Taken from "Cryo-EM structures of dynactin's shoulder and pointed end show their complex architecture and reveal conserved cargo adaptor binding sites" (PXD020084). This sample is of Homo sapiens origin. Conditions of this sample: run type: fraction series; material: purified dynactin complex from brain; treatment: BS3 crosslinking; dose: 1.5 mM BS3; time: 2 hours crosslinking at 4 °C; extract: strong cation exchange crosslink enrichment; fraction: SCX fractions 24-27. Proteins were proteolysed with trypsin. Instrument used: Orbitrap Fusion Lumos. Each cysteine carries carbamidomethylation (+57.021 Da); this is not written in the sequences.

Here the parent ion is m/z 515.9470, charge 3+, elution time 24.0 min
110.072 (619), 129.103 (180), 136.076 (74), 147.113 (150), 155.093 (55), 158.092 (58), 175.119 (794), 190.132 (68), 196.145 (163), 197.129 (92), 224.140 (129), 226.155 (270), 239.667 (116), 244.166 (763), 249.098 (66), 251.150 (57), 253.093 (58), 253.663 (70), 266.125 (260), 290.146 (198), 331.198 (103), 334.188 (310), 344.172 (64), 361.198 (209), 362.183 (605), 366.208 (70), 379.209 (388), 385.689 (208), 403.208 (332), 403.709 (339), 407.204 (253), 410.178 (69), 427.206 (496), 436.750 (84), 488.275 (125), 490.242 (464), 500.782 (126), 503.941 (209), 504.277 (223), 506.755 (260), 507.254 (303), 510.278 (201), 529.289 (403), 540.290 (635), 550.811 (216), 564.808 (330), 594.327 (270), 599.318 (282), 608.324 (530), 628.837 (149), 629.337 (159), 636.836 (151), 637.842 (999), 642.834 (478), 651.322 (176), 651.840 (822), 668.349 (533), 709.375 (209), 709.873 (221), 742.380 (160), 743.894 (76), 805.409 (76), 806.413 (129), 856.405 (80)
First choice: RRPWYIQGASSPK (very strong, 99%)
PTMs: none
Molecular formula: C70H108N22O18
Error: -1.3 ppm
Intensity explained: 30%
Backbone bonds with an ion: 7 of 12
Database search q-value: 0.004
Protein's organism: Homo sapiens
Observed mass: 1544.819 Da
Fragment matches: y1 at 147.113, y2 at 244.166, y3 at 331.198, b6^2 at 436.750, b7^2 at 500.782, b8^2 at 529.289, b9^2 at 564.808, b10^2 at 608.324, b11^2 at 651.840, y1-18 at 129.103, y2-18 at 226.155, b5-17 at 742.380, b10-18^2 at 599.318, b11-18^2 at 642.834, precursor-17^3 at 510.278, imm Y at 136.076